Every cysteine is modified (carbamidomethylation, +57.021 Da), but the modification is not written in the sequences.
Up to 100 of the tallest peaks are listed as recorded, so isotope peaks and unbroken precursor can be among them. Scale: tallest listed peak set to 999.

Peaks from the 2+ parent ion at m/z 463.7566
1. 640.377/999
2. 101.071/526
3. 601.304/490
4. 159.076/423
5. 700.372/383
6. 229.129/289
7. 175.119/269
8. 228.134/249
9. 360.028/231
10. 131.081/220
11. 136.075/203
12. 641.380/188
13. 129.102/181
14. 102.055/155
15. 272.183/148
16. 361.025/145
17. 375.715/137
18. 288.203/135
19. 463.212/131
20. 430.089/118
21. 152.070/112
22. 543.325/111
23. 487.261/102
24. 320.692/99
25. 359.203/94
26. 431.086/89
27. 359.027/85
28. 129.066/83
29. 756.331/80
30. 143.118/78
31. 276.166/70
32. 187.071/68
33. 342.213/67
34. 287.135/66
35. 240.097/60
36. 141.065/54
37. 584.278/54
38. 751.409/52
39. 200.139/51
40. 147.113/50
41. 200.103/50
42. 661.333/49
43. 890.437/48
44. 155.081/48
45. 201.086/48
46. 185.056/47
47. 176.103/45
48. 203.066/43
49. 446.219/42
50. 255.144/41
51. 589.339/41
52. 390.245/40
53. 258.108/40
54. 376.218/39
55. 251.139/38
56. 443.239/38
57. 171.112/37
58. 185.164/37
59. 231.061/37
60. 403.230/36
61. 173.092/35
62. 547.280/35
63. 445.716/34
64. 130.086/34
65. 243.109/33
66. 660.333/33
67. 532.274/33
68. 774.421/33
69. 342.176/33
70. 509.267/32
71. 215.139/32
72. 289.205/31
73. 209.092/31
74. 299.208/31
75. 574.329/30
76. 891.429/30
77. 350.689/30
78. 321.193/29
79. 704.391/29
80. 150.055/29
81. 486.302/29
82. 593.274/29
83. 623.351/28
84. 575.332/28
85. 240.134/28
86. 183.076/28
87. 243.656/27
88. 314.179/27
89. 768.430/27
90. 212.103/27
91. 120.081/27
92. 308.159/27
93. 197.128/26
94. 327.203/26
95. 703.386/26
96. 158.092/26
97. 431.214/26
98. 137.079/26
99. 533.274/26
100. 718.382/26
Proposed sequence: SAQPGPITR [99%]
Mods: none
Theoretical neutral mass: 925.4981 Da
Precursor error: +0.6 ppm
Share of listed intensity explained: 37%
Backbone bonds with an ion: 6 of 8
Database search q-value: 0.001
Observed mass: 925.499 Da
Marked peaks: 101.071 is Imm-Q, 131.081 is a2, 141.065 is b2-H2O, 158.092 is y1-NH3, 159.076 is b2, 175.119 is y1, 243.656 is y4^2, 276.166 is y2, 287.135 is b3, 320.692 is y6^2, 321.193 is y6^2 isotope, 375.715 is y7-H2O^2, 376.218 is y7-H2O^2 isotope, 486.302 is y4, 543.325 is y5, 623.351 is y6-NH3, 640.377 is y6, 641.380 is y6 isotope, 751.409 is y7-NH3, 768.430 is y7
Probable second peptide in the scan: GGIVNQSPR/2 at m/z 464.25, with 228.134 is b3, 327.203 is b4, 359.203 is y3, 487.261 is y4, 601.304 is y5, 700.372 is y6

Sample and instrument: Material from Marchantia polymorpha was analysed. The proteins underwent trypsin digestion. Precursors were fragmented using HCD; instrument: Q Exactive Plus.